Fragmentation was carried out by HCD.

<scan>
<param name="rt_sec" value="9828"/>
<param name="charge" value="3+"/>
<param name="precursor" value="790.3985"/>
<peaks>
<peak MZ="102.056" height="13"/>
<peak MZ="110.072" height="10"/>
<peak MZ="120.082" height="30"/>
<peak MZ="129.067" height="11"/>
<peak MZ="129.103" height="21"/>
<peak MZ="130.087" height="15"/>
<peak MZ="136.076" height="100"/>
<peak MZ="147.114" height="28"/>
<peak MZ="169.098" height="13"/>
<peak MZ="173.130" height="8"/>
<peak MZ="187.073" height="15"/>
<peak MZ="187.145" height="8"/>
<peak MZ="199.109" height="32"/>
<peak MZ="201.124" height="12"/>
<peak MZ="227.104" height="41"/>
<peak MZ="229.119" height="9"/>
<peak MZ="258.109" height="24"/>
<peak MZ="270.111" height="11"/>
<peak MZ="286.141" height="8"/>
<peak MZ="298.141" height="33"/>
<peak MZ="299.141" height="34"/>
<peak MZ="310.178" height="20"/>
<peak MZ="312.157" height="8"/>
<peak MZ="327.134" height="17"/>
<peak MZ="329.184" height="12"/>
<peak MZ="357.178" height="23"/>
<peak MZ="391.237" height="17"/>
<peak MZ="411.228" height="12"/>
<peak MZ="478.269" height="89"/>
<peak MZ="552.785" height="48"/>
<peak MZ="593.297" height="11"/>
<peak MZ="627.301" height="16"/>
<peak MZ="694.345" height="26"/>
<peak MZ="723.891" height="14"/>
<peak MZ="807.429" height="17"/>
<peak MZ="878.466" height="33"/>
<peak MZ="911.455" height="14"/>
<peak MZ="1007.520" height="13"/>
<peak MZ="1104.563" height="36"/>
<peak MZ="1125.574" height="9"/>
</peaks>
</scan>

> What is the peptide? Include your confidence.
AGEVVFNTGLGGYPEAITDPAYK (very high)

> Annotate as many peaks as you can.
| m/z | ion |
|---|---|
| 102.056 | imm E |
| 120.082 | imm F |
| 129.067 | b2 |
| 129.103 | y1-H2O |
| 130.087 | y1-NH3 |
| 136.076 | imm Y |
| 147.114 | y1 |
| 169.098 | internal PA |
| 187.073 | internal GE |
| 199.109 | internal PE-CO |
| 201.124 | internal EV-CO |
| 227.104 | internal PE |
| 229.119 | internal EV |
| 258.109 | b3 |
| 286.141 | internal GEV |
| 298.141 | internal PEA |
| 310.178 | y2 |
| 329.184 | a4 |
| 357.178 | b4 |
| 411.228 | internal PEAI |
| 478.269 | y4 |
| 552.785 | y10^2 |
| 593.297 | y5 |
| 627.301 | internal PEAITD |
| 694.345 | y6 |
| 807.429 | y7 |
| 878.466 | y8 |
| 1104.563 | y10 |

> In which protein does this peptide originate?
Carbamoyl-phosphate synthase [ammonia], mitochondrial (CPS1, P31327), residues 68 to 90.

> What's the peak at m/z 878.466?
m/z 878.466 represents y8, namely the last 8 residues (AITDPAYK), charge 1+.